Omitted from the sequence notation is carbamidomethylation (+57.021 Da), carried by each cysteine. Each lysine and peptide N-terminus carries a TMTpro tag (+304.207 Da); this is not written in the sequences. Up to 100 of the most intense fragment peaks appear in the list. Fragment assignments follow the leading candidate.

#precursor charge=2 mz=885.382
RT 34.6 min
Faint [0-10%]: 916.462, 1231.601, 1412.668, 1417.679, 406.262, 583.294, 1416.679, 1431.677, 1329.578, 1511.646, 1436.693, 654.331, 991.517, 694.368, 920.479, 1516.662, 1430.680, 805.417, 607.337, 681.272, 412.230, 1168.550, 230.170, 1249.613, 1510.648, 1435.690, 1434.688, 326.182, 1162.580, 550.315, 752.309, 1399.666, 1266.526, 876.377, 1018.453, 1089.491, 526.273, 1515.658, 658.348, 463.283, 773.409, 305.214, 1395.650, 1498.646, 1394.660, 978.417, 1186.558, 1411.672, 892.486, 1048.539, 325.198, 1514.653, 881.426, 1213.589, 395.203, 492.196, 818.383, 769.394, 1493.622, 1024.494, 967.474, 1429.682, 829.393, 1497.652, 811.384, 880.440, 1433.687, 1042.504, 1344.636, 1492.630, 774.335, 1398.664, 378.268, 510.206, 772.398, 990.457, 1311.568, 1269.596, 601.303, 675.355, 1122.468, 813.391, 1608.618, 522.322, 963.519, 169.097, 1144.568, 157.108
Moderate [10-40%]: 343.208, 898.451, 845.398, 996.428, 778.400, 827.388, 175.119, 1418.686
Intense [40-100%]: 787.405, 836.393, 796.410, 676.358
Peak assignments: 175.119 y1 +R, 343.208 y3 +PA, 510.206 y4 +S(ph), 681.272 y6 +GN, 752.309 y7 +A, 996.428 y9 +PF, 406.262 b1 +T, 463.283 b2 +G, 550.315 b3 +S, 607.337 b4 +G, 774.335 b5 +S(ph), 1018.453 b7 +PF, 1089.491 b8 +A, 157.108 y1-H2O, 325.198 y3-H2O, 326.182 y3-NH3, 412.230 y4-H3PO4, 492.196 y4-H2O, 526.273 y5-H3PO4, 583.294 y6-H3PO4, 654.331 y7-H3PO4, 898.451 y9-H3PO4, 978.417 y9-H2O, 1122.468 y11-H3PO4, 1266.526 y13-H3PO4, 676.358 b5-H3PO4, 773.409 b6-H3PO4, 920.479 b7-H3PO4, 991.517 b8-H3PO4, 1048.539 b9-H3PO4, 1162.580 b10-H3PO4, 1329.578 b11-H3PO4, 378.268 a1, 522.322 a3, 990.457 a7, 836.393 precursor-H3PO4²⁺, 876.377 precursor-H2O²⁺, 169.097 int. PA, 305.214 tag ion
Best hit: TGSGS(ph)PFAGNS(ph)PAR
Estimated confidence: 99%
Chemical formula: C62[13C]7H111N19[15N]2O29P2; Bonds covered: 10 of 13; Source protein: Zinc finger CCCH domain-containing protein 4 (ZC3H4, Q9UPT8); Position in protein: 1265-1278; Observed mass: 1768.749 Da; Order taken from the database: P6-F7, G9-N10, P12-A13

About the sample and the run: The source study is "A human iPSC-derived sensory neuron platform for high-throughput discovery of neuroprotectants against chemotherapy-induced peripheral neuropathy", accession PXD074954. Sampled organism(s): Homo sapiens. Protein digestion was performed with trypsin. Fragmentation by HCD; spectra measured on Orbitrap Ascend.